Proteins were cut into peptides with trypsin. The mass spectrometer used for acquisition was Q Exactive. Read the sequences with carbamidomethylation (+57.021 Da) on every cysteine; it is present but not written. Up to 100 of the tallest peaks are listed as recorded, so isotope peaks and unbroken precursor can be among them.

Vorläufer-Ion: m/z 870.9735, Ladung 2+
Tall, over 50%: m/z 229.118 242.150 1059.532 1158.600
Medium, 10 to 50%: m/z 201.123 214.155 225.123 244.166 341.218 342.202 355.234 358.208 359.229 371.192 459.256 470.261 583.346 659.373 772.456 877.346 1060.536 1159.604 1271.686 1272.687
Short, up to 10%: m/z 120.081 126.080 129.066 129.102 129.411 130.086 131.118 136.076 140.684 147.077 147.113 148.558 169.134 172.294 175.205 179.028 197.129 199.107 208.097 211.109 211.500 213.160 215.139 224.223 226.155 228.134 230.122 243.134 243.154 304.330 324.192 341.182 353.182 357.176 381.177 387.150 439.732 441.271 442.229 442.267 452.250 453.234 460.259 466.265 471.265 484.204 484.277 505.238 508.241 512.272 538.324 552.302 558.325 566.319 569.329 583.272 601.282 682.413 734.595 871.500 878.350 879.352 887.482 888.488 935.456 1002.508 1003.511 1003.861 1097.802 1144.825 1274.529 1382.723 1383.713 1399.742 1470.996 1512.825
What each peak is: y1 at 147.113; y2 at 244.166; y3 at 358.208; y4 at 459.256; y5 at 558.325; y6 at 659.373; y7 at 772.456; y8 at 887.482; y9 at 1002.508; y10 at 1059.532; y11 at 1158.600; y12 at 1271.686; y13 at 1399.742; y14 at 1512.825; b2 at 229.118; b3 at 342.202; b4 at 470.261; b5 at 583.346; b6 at 682.413; y1-18 at 129.102; y1-17 at 130.086; y2-18 at 226.155; y3-17 at 341.182; y4-17 at 442.229; y13-17 at 1382.723; b2-18 at 211.109; b3-18 at 324.192; b4-18 at 452.250; b4-17 at 453.234; b5-17 at 566.319; a2 at 201.123; a4 at 442.267; int(LT-18) at 197.129; int(IV) at 213.160; int(IQ-28) at 214.155; int(LT) at 215.139; int(EI-18) at 225.123; int(IQ) at 242.150; int(EI) at 243.134; int(QIV) at 341.218; int(EIQ-18) at 353.182; int(IQI) at 355.234; int(EIQ) at 371.192; int(VGDD) at 387.150; int(EIQI) at 484.277; b2 iso1 at 230.122; int(IQ) iso1 at 243.154; y4 iso1 at 460.259; b4 iso1 at 471.265; y8 iso1 at 888.488; y9 iso1 at 1003.511; y10 iso1 at 1060.536; y11 iso1 at 1159.604; y12 iso1 at 1272.687
Leading candidate: VEIQIVGDDLTVTNPK
Match confidence: confident
Could also be: none
Mods: none; Chemical formula: C76H129N19O27; Share of listed intensity explained: 87%; Cleavages seen: 14 of 15; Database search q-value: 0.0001; Residues the ladder does not order: V1-E2